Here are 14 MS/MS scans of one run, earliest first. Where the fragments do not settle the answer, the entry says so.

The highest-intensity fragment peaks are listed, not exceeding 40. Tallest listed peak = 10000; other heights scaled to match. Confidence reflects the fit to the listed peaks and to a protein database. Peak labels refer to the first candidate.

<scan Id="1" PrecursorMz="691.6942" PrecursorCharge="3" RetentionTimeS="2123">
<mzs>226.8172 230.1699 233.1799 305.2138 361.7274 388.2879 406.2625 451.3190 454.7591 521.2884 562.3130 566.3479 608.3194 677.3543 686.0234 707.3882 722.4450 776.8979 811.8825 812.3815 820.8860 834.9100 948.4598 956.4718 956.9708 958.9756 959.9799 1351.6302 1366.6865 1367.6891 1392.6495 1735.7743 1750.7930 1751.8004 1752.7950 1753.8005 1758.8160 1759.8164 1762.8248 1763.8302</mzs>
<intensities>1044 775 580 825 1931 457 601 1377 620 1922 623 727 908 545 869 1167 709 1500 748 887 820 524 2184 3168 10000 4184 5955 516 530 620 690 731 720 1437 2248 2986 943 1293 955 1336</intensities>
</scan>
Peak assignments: 451.3190 -> y1 +K[TMTpro], 566.3479 -> y2 +D, 722.4450 -> y3 +R, 361.7274 -> y3++, 454.7591 -> y5++ +AD, 1366.6865 -> y9, 776.8979 -> y11++ +SV, 406.2625 -> b1 +[TMTpro]-T, 521.2884 -> b2 +D, 608.3194 -> b3 +S, 707.3882 -> b4 +V, 1351.6302 -> b10, 811.8825 -> b12++ +RD, 686.0234 -> parent-NH3+++, 305.2138 -> tag ion, 812.3815 -> b12++ 13C, 1367.6891 -> y9 13C
Assignment: [TMTpro]-TDSVNTNEADRDK[TMTpro]
Confidence: 0.99
Modified residues: a TMTpro tag on the N-terminus and a TMTpro tag on K13
Mass error: -1.1 ppm
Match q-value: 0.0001
Source protein: Putative exported protein (Bd3088, Q6MIR2)
Order not fixed by the main ion series: N5-E8, A9-D10

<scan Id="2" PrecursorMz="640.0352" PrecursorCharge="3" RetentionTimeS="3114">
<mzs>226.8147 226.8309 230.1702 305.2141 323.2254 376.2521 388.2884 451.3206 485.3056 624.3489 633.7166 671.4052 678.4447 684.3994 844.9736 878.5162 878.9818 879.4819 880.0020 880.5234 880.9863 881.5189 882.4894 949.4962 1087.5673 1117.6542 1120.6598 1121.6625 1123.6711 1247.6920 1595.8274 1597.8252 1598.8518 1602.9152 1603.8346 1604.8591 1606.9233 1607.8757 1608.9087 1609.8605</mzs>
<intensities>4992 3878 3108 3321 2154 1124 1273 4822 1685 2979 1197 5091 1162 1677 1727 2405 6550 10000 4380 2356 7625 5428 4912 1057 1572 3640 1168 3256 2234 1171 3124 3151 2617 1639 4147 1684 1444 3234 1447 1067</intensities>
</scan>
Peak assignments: 451.3206 -> y1 +K[TMTpro], 671.4052 -> y3 +GY, 949.4962 -> y5 +YD, 485.3056 -> b3++ +[TMTpro]-K[TMTpro]TM, 1247.6920 -> b5 +YD, 624.3489 -> b5++, 305.2141 -> tag ion
Assignment: [TMTpro]-K[TMTpro]TMYDGYK[TMTpro]
Confidence: 0.90
Modified residues: a TMTpro tag on the N-terminus, a TMTpro tag on K1 and a TMTpro tag on K8
Mass error: -0.7 ppm
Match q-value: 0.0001
Source protein: DNA polymerase I (polA, Q6MPP6)
Order not fixed by the main ion series: K1-M3, Y4-D5, G6-Y7

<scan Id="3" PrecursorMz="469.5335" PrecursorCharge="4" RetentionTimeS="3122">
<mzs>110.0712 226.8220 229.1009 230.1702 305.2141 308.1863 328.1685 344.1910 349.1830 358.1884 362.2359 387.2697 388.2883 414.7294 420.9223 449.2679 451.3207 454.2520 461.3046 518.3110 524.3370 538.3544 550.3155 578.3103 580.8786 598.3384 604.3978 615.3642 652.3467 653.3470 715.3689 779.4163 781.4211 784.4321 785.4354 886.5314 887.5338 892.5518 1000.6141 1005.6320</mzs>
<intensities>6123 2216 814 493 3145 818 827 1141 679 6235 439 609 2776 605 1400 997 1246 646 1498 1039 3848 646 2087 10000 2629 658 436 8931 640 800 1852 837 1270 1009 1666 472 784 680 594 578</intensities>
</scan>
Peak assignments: 387.2697 -> y3 +VLR, 518.3110 -> y4 +M, 615.3642 -> y5 +P, 308.1863 -> y5++, 524.3370 -> y6++ +K[TMTpro], 580.8786 -> y7++ +L, 362.2359 -> b1 +[TMTpro]-G, 449.2679 -> b2 +S, 578.3103 -> b3 +E, 715.3689 -> b4 +H, 358.1884 -> b4++, 414.7294 -> b5++ +L, 420.9223 -> b6+++ +K[TMTpro], 598.3384 -> y5-NH3, 349.1830 -> b4-H2O++, 550.3155 -> a3, 229.1009 -> internal-PM, 328.1685 -> internal-PMV, 110.0712 -> H immonium, 305.2141 -> tag ion
Assignment: [TMTpro]-GSEHLK[TMTpro]PMVLR
Confidence: 0.99
Modified residues: a TMTpro tag on the N-terminus and a TMTpro tag on K6
Mass error: -0.4 ppm
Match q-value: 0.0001
Source protein: RNA polymerase sigma-54 factor (rpoN, Q6MPK9)
Order not fixed by the main ion series: V9-R11

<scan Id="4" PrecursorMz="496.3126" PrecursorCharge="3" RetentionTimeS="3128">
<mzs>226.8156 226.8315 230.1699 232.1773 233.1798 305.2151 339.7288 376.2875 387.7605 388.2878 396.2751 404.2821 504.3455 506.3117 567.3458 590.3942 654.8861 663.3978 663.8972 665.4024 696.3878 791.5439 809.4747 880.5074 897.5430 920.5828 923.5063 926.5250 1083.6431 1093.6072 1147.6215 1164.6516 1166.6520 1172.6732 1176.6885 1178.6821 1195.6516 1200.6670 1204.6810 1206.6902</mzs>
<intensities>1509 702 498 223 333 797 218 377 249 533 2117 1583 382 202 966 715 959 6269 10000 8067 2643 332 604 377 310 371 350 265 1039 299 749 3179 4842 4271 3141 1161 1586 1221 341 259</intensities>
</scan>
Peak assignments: 339.7288 -> y3++ +AK[TMTpro]R, 791.5439 -> y4 +I, 396.2751 -> y4++, 920.5828 -> y5 +E, 1083.6431 -> y6 +Y, 404.2821 -> b1 +[TMTpro]-V, 567.3458 -> b2 +Y, 696.3878 -> b3 +E, 809.4747 -> b4 +I, 880.5074 -> b5 +A, 590.3942 -> y2-NH3, 387.7605 -> y4-NH3++, 376.2875 -> a1, 305.2151 -> tag ion
Assignment: [TMTpro]-VYEIAK[TMTpro]R
Confidence: 0.99
Modified residues: a TMTpro tag on the N-terminus and a TMTpro tag on K6
Mass error: -0.3 ppm
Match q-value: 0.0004
Source protein: Leucine dehydrogenase (Bd2028, Q6MLI1)
Order not fixed by the main ion series: K6-R7

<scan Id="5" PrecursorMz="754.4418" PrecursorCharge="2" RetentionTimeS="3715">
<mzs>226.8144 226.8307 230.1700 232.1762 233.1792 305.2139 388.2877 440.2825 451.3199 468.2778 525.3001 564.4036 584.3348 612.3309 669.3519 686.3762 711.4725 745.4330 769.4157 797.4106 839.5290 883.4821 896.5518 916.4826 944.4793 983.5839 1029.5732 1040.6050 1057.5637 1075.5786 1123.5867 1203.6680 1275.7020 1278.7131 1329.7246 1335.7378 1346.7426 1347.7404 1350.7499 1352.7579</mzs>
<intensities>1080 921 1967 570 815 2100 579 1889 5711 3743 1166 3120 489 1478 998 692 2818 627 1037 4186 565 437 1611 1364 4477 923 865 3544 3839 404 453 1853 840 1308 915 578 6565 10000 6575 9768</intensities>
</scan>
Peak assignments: 451.3199 -> y1 +K[TMTpro], 564.4036 -> y2 +L, 711.4725 -> y3 +F, 839.5290 -> y4 +Q, 896.5518 -> y5 +G, 983.5839 -> y6 +S, 1040.6050 -> y7 +G, 468.2778 -> b1 +[TMTpro]-Y, 525.3001 -> b2 +G, 612.3309 -> b3 +S, 669.3519 -> b4 +G, 797.4106 -> b5 +Q, 944.4793 -> b6 +F, 1057.5637 -> b7 +L, 440.2825 -> a1, 584.3348 -> a3, 769.4157 -> a5, 916.4826 -> a6, 1029.5732 -> a7, 745.4330 -> parent-H2O++, 305.2139 -> tag ion
Assignment: [TMTpro]-YGSGQFLK[TMTpro]
Confidence: 0.99
Modified residues: a TMTpro tag on the N-terminus and a TMTpro tag on K8
Mass error: -0.1 ppm
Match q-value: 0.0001
Source protein: Stress response protein (yhbH, Q6MR69)
Order not fixed by the main ion series: none

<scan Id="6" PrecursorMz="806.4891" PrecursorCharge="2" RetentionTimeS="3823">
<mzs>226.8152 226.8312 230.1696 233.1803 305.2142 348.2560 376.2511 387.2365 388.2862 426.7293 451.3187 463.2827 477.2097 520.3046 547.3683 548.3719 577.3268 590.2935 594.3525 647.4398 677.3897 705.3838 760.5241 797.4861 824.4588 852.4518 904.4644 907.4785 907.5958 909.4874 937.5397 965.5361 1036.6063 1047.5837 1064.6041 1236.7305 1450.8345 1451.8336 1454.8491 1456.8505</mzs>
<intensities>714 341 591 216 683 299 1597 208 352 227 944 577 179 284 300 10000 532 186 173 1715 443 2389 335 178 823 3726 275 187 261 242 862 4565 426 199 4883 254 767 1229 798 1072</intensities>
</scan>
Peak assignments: 451.3187 -> y1 +K[TMTpro], 548.3719 -> y2 +P, 647.4398 -> y3 +V, 760.5241 -> y4 +I, 907.5958 -> y5 +F, 1236.7305 -> y9, 376.2511 -> b1 +[TMTpro]-A, 463.2827 -> b2 +S, 520.3046 -> b3 +G, 577.3268 -> b4 +G, 705.3838 -> b5 +Q, 852.4518 -> b6 +F, 965.5361 -> b7 +I, 1064.6041 -> b8 +V, 1047.5837 -> b8-NH3, 348.2560 -> a1, 677.3897 -> a5, 824.4588 -> a6, 937.5397 -> a7, 1036.6063 -> a8, 797.4861 -> parent-H2O++, 305.2142 -> tag ion
Assignment: [TMTpro]-ASGGQFIVPK[TMTpro]
Confidence: 0.99
Modified residues: a TMTpro tag on the N-terminus and a TMTpro tag on K10
Mass error: -0.3 ppm
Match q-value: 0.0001
Source protein: Lipoprotein (Bd3070, Q6MIS8)
Order not fixed by the main ion series: none

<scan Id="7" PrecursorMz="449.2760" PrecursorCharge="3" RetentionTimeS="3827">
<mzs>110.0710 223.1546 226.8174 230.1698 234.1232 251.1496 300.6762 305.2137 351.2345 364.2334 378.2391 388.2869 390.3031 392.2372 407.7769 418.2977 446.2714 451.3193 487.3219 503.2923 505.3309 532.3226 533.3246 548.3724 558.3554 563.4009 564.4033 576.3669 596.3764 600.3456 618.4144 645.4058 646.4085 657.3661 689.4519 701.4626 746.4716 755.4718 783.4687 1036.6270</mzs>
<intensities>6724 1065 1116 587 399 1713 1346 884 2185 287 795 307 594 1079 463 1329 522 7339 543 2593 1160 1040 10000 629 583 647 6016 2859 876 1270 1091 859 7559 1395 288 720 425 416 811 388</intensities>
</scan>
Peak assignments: 446.2714 -> y4, 503.2923 -> y5 +G, 600.3456 -> y6 +P, 300.6762 -> y6++, 657.3661 -> y7 +G, 418.2977 -> b1 +[TMTpro]-L, 505.3309 -> b2 +S, 576.3669 -> b3 +A, 689.4519 -> b4 +L, 746.4716 -> b5 +G, 487.3219 -> b2-H2O, 558.3554 -> b3-H2O, 390.3031 -> a1, 548.3724 -> a3, 305.2137 -> tag ion
Assignment: [TMTpro]-LSALGPGGLTR
Confidence: 0.50
Also possible: [TMTpro]-ISALGPGGLTR, probability 0.50
Leucine and isoleucine cannot be told apart here.

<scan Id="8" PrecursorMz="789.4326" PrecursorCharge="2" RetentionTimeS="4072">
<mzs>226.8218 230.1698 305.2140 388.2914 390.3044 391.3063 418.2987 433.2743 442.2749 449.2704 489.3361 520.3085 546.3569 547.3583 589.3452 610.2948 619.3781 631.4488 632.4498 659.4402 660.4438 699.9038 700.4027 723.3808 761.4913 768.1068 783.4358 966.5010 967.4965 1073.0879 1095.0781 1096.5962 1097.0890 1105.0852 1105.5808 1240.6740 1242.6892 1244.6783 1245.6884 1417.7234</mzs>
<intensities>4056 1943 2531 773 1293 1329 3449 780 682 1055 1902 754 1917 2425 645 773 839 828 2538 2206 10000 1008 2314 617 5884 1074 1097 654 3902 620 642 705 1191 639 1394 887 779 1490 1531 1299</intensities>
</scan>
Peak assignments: 442.2749 -> b1 +[TMTpro]-H, 589.3452 -> b2 +F, 305.2140 -> tag ion
Assignment: [TMTpro]-HFFFDEK[TMTpro]
Confidence: 0.40
Also possible: [TMTpro]-LSGGGEIAREER, probability 0.15
More than one peptide fits the precursor and some of the fragments.

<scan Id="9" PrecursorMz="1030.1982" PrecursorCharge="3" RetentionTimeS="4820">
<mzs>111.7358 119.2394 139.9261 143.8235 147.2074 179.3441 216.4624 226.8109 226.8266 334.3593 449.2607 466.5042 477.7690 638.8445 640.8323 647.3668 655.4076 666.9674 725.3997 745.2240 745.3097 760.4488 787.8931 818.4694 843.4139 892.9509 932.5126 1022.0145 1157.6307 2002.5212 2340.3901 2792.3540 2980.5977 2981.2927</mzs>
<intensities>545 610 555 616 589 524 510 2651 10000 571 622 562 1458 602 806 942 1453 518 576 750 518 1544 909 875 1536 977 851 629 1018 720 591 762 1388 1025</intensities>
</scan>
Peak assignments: 655.4076 -> y3 +FGK[TMTpro], 818.4694 -> y4 +Y, 932.5126 -> y5 +N, 1157.6307 -> y7 +PQ, 647.3668 -> b3 +[TMTpro]-ENV, 760.4488 -> b4 +I, 449.2607 -> b5++ +H, 477.7690 -> b6++ +G, 640.8323 -> b8++ +YY, 843.4139 -> b12++, 892.9509 -> b13++ +V
Assignment: [TMTpro]-ENVIHGYYGYGQVFPQNYFGK[TMTpro]
Confidence: 0.99
Modified residues: a TMTpro tag on the N-terminus and a TMTpro tag on K21
Mass error: -0.4 ppm
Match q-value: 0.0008
Source protein: ABC-type lipoprotein transporter, permease protein (lolC2, Q6MIJ1)
Order not fixed by the main ion series: E1-V3, G9-Q12, P15-Q16, F19-K21

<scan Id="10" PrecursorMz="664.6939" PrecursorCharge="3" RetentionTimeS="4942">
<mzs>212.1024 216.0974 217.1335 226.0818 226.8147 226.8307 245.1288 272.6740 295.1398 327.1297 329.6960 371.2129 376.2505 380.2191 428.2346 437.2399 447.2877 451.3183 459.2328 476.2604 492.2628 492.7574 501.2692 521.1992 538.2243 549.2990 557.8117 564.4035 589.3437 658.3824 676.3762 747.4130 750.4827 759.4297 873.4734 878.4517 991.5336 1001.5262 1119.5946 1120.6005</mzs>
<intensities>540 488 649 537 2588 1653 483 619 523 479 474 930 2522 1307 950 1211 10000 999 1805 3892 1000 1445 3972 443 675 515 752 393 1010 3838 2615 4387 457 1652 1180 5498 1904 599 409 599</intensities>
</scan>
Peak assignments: 476.2604 -> y4, 589.3437 -> y5 +L, 676.3762 -> y6 +S, 747.4130 -> y7 +A, 878.4517 -> y8 +M, 991.5336 -> y9 +L, 1119.5946 -> y10 +Q, 376.2505 -> b1 +[TMTpro]-A, 447.2877 -> b2 +A, 658.3824 -> b4 +PN, 759.4297 -> b5 +T, 873.4734 -> b6 +N, 1001.5262 -> b7 +Q, 459.2328 -> y4-NH3, 212.1024 -> internal-PN, 216.0974 -> internal-NT, 245.1288 -> internal-LM
Assignment: [TMTpro]-AAPNTNQLMASLPFGR
Confidence: 0.99
Modified residues: a TMTpro tag on the N-terminus
Mass error: +0.8 ppm
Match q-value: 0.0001
Source protein: FecR protein domain-containing protein (Bd1118, Q6MNW2)
Order not fixed by the main ion series: P3-N4, P13-R16

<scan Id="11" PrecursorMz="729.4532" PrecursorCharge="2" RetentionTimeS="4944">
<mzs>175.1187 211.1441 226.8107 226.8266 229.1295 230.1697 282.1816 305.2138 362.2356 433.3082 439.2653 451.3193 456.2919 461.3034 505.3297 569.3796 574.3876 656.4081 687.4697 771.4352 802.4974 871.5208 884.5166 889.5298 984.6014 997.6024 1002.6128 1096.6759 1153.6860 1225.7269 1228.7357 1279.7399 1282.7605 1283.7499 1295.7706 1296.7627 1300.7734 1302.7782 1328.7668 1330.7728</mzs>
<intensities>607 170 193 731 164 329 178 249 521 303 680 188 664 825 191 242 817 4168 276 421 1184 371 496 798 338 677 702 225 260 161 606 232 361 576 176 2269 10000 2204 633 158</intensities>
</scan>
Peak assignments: 175.1187 -> y1 +R, 456.2919 -> y4 +PIA, 569.3796 -> y5 +L, 656.4081 -> y6 +S, 771.4352 -> y7 +D, 884.5166 -> y8 +L, 997.6024 -> y9 +I, 1096.6759 -> y10 +V, 362.2356 -> b1 +[TMTpro]-G, 461.3034 -> b2 +V, 574.3876 -> b3 +I, 687.4697 -> b4 +L, 802.4974 -> b5 +D, 889.5298 -> b6 +S, 1002.6128 -> b7 +L, 229.1295 -> y2-NH3, 439.2653 -> y4-NH3, 871.5208 -> b6-H2O, 984.6014 -> b7-H2O, 433.3082 -> a2, 211.1441 -> internal-LP, 282.1816 -> internal-PIA, 305.2138 -> tag ion
Assignment: [TMTpro]-GVILDSLPIAR
Confidence: 0.99
Modified residues: a TMTpro tag on the N-terminus
Mass error: -1.3 ppm
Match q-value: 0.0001
Source protein: DNA polymerase III subunit epsilon (B9G79_00535, A0A1Z3N3W2)
Order not fixed by the main ion series: P8-A10

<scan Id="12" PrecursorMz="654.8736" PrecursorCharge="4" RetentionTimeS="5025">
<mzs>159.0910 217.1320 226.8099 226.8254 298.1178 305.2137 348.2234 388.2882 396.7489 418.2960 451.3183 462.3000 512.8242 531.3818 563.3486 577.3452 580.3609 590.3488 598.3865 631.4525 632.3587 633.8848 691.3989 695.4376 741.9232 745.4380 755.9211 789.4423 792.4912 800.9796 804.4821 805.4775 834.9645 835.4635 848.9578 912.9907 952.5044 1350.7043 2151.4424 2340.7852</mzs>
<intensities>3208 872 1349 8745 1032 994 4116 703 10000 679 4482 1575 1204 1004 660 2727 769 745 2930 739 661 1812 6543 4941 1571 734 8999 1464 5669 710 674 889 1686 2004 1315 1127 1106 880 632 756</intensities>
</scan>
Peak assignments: 451.3183 -> y1 +K[TMTpro], 598.3865 -> y2 +F, 695.4376 -> y3 +P, 348.2234 -> y3++, 792.4912 -> y4 +P, 396.7489 -> y4++, 1350.7043 -> y8, 462.3000 -> b2++ +[TMTpro]-WK[TMTpro], 512.8242 -> b3++ +T, 577.3452 -> b4++ +E, 633.8848 -> b5++ +I, 691.3989 -> b6++ +D, 755.9211 -> b7++ +E, 848.9578 -> b8++ +W, 912.9907 -> b9++ +Q, 952.5044 -> b10-H2O++, 159.0910 -> W immonium, 305.2137 -> tag ion
Assignment: [TMTpro]-WK[TMTpro]TEIDEWQPPFK[TMTpro]
Confidence: 0.99
Modified residues: a TMTpro tag on the N-terminus, a TMTpro tag on K2 and a TMTpro tag on K13
Mass error: +3.2 ppm
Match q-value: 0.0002
Source protein: Cell division inhibitor SULA (sulA, Q6ML18)
Order not fixed by the main ion series: W1-K2

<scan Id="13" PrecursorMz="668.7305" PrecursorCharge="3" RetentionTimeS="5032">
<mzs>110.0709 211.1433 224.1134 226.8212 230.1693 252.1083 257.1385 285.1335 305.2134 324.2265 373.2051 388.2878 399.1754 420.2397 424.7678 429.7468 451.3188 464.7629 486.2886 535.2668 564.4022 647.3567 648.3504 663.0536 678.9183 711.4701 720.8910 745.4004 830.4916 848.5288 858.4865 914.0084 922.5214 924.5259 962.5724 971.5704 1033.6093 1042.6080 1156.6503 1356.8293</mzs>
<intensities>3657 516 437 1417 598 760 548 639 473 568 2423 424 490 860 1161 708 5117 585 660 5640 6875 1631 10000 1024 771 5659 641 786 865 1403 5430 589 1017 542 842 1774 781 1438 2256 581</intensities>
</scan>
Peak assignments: 451.3188 -> y1 +K[TMTpro], 564.4022 -> y2 +L, 711.4701 -> y3 +F, 848.5288 -> y4 +H, 424.7678 -> y4++, 962.5724 -> y5 +N, 1033.6093 -> y6 +A, 1356.8293 -> y9 +PLL, 678.9183 -> y9++, 420.2397 -> b1 +[TMTpro]-D, 535.2668 -> b2 +D, 648.3504 -> b3 +I, 745.4004 -> b4 +P, 858.4865 -> b5 +L, 971.5704 -> b6 +L, 1042.6080 -> b7 +A, 1156.6503 -> b8 +N, 647.3567 -> b9++ +H, 720.8910 -> b10++ +F, 830.4916 -> a5, 663.0536 -> parent-NH3+++, 211.1433 -> internal-IP, 224.1134 -> internal-NH-CO, 252.1083 -> internal-NH, 257.1385 -> internal-HF-CO, 285.1335 -> internal-HF, 324.2265 -> internal-IPL, 399.1754 -> internal-NHF, 110.0709 -> H immonium, 305.2134 -> tag ion
Assignment: [TMTpro]-DDIPLLANHFLK[TMTpro]
Confidence: 0.99
Modified residues: a TMTpro tag on the N-terminus and a TMTpro tag on K12
Mass error: -0.2 ppm
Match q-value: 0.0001
Source protein: Regulator protein pilR (pilR, Q6MMW0)
Order not fixed by the main ion series: none

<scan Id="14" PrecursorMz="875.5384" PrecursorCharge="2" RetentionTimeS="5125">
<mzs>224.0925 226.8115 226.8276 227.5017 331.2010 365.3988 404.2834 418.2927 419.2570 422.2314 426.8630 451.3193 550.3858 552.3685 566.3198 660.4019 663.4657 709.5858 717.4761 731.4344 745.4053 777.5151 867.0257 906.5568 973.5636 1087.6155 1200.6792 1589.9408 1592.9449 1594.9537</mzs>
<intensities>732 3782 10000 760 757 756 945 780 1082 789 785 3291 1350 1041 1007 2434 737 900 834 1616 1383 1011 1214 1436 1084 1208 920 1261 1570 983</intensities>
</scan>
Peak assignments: 451.3193 -> y1 +K[TMTpro], 550.3858 -> y2 +V, 663.4657 -> y3 +L, 777.5151 -> y4 +N, 906.5568 -> y5 +E, 419.2570 -> b1 +[TMTpro]-N, 660.4019 -> b4 +GLA, 731.4344 -> b5 +A, 973.5636 -> b7 +IE, 1087.6155 -> b8 +N, 1200.6792 -> b9 +L, 867.0257 -> parent-NH3++
Assignment: [TMTpro]-NGLAAIENLVK[TMTpro]
Confidence: 0.99
Modified residues: a TMTpro tag on the N-terminus and a TMTpro tag on K11
Mass error: -1.3 ppm
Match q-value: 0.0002
Source protein: Isopentenyl-diphosphate delta-isomerase (fni, Q6MMK2)
Order not fixed by the main ion series: G2-A4

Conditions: Origin (species): Bdellovibrio bacteriovorus HD100. Sample conditions: strain: HD100 and K-12 MG1655; material: cell pellet; genotype: wild type; medium: Ca/HEPES buffer. Protein digestion was performed with trypsin. MS instrument: Orbitrap Fusion Lumos.